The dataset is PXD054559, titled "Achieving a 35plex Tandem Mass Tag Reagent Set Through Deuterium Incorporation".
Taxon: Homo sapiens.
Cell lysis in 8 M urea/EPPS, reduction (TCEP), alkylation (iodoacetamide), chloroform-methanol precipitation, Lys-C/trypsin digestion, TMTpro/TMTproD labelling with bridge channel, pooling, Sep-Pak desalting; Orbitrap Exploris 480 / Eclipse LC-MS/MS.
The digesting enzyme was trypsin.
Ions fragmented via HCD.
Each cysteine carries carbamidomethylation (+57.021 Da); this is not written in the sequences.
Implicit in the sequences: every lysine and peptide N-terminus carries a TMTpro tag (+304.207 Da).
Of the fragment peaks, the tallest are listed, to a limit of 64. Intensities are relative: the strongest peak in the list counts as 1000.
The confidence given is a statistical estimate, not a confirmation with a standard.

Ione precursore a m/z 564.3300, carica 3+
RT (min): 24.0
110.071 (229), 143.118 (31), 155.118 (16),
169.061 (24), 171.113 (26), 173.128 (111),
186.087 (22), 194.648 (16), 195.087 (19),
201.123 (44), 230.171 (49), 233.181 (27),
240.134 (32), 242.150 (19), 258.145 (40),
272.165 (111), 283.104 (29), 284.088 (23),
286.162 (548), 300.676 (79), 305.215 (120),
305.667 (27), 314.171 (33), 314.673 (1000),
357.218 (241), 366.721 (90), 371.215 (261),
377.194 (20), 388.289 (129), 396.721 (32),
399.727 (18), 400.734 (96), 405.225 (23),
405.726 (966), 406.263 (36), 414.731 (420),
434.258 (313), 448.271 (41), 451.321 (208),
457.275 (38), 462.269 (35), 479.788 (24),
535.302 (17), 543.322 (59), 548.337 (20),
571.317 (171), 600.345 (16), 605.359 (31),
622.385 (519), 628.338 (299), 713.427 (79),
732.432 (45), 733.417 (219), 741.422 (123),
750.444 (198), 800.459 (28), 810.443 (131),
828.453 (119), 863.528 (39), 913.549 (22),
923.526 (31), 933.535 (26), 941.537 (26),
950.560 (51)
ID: EHGLSIQGNK
Certainty: very strong
Competing matches: none close
PTMs: only the fixed ones
Mass error: +1.3 ppm
Bonds covered: 8 of 9
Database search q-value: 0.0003
From protein: E3 ubiquitin-protein ligase RAD18 (RAD18, Q9NS91)
Organism: Homo sapiens
Peaks accounted for:
  110.07 immonium H
  143.12 internal-GL-28
  171.11 internal-GL
  173.13 internal-LS-28
  186.09 internal-QG
  195.09 internal-HG
  201.12 internal-LS
  240.13 internal-GLS-18
  242.15 internal-IQ
  258.15 internal-GLS
  286.16 b2^2
  305.22 intact tag
  305.67 b3-18^2
  314.67 b3^2
  371.22 b4^2
  405.73 b5-18^2
  406.26 a1
  414.73 b5^2
  434.26 b1
  451.32 y1
  462.27 b6-18^2
  535.30 b7^2
  543.32 a2
  548.34 y2-17
  571.32 b2
  600.35 a3
  605.36 y3-17
  622.39 y3
  628.34 b3
  713.43 a4
  732.43 y4-18
  733.42 y4-17
  741.42 b4
  750.44 y4
  800.46 a5
  810.44 b5-18
  828.45 b5
  863.53 y5
  913.55 a6
  923.53 b6-18
  933.54 y6-17
  941.54 b6
  950.56 y6